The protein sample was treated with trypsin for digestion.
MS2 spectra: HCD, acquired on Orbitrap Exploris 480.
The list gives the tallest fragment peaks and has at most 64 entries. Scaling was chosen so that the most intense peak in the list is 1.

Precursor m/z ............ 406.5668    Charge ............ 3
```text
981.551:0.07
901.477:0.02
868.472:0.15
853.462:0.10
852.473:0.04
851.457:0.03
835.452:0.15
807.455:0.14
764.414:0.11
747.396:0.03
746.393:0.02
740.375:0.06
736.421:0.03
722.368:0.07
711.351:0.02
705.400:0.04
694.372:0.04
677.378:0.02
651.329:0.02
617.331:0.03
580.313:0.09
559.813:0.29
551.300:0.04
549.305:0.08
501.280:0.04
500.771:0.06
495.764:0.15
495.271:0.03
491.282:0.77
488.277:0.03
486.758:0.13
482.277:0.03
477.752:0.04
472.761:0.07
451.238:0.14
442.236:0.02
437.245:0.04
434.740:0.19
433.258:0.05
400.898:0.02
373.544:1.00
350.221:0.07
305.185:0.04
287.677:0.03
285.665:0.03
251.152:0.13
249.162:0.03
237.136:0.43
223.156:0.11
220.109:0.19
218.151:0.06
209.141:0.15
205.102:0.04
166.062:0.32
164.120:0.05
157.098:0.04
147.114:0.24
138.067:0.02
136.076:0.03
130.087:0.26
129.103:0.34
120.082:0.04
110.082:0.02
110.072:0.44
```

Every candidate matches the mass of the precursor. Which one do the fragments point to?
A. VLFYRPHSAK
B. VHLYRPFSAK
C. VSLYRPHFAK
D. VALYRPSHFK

B. Totals of matched b and y ions: 6 for A, 12 for B, 5 for C and 2 for D.

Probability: 99%
Peak identities: 147.114 = y1 | 218.151 = y2 | 305.185 = y3 | 549.305 = y5 | 868.472 = y7 | 434.740 = y7 2+ | 981.551 = y8 | 491.282 = y8 2+ | 559.813 = y9 2+ | 373.544 = y9 3+ | 237.136 = b2 | 350.221 = b3 | 500.771 = b8 2+ | 129.103 = y1-H2O | 130.087 = y1-NH3 | 482.277 = y8-H2O 2+ | 551.300 = y9-NH3 2+ | 495.271 = b4-H2O | 209.141 = a2 | 223.156 = int. HL-CO | 251.152 = int. HL | 433.258 = int. LYR | 110.072 = imm H | 120.082 = imm F | 136.076 = imm Y